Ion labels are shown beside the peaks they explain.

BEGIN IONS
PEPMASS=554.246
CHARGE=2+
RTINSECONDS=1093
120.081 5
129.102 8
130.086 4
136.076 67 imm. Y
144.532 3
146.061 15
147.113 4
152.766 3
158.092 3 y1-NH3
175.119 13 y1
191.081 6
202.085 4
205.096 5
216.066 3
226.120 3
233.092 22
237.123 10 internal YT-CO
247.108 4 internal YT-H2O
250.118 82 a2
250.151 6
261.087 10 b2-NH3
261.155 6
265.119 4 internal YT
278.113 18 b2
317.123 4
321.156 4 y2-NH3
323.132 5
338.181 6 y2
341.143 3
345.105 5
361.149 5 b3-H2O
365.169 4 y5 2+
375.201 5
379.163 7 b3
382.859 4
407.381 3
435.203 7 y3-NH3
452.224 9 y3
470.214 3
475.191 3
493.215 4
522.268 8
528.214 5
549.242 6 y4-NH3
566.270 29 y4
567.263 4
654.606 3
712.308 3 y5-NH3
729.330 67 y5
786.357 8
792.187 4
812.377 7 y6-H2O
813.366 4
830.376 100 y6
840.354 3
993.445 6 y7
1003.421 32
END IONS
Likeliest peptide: NYTYNNYR (firm)
PTMs: none | Theoretical neutral mass: 1106.4781 Da | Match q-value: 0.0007 | Observed mass: 1106.477 Da

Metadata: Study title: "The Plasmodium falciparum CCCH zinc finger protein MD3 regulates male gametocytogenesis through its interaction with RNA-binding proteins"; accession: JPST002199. Recorded for this sample: organism: Plasmodium falciparum. Proteolysis was carried out with trypsin. Precursors were fragmented using HCD.